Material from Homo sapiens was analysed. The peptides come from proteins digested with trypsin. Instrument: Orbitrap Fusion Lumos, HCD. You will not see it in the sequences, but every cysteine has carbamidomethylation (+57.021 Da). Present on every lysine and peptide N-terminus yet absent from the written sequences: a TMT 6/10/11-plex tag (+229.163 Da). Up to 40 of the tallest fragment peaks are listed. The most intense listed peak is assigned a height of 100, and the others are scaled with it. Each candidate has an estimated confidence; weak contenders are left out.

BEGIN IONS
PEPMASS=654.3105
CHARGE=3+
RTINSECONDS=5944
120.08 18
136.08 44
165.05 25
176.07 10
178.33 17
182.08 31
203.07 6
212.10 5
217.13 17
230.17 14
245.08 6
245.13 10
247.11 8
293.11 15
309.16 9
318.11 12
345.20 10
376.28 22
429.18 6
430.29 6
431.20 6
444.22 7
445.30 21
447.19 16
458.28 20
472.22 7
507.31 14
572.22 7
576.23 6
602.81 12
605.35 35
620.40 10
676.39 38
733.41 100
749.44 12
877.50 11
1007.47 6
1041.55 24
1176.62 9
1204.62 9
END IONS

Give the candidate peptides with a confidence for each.
DIFAGPPNYPFSDEY - 99%

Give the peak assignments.
733.41 -> b5, 136.08 -> imm Y, 676.39 -> b4, 605.35 -> b3, 182.08 -> y1, 1041.55 -> b8, 458.28 -> b2, 120.08 -> imm F, 217.13 -> int(PF-CO), 447.19 -> int(PFSD), 293.11 -> y2-H2O, 230.17 -> whole tag, 345.20 -> b1, 245.13 -> int(PF), 1204.62 -> b9, 309.16 -> int(PPN), 1176.62 -> a9, 472.22 -> int(PPNY), 203.07 -> int(SD), 245.08 -> int(DE), 430.29 -> a2, 576.23 -> int(PFSDE), 212.10 -> int(PN)

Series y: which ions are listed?
y1.

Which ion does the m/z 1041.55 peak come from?
The annotation at m/z 1041.55 is b8, which stands for the first 8 residues (DIFAGPPN), charge 1+.